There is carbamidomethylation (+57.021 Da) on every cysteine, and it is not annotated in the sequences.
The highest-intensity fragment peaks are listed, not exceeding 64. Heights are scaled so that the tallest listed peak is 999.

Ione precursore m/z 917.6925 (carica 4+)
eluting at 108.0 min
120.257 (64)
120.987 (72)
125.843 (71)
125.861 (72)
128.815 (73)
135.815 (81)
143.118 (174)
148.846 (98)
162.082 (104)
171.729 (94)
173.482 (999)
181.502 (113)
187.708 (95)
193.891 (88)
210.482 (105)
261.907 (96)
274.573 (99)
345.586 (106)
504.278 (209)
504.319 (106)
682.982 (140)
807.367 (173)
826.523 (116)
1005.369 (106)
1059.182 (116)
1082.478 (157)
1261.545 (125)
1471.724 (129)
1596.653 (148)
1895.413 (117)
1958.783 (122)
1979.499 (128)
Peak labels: a2 143.12, y4 504.28, y7 807.37, y9 1082.48, y11-CH4SO 1261.55
Best match: AVSPELFHVIDDFVQFQLEKNEM(+15.99)QGMDSELR
Est. probability: 60%
Also possible: something else, 40%

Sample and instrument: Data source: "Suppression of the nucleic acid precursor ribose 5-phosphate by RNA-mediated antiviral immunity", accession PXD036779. Species: Homo sapiens. GFP-Trap capture from RIPA lysates; TCEP/CAA reduction-alkylation, trypsin digestion; nanoLC on Acclaim PepMap C18 (50 cm), 98 min gradient; Orbitrap Fusion Tribrid, DDA; Byonic search for phosphosites. Experimental condition: strain: HEK293 (PKR suppressed); material: cells; time: 48 h after transfection; extract: GFP-Trap pull-down, tryptic digest. The proteins were cleaved with trypsin. Spectrometer: Orbitrap Fusion.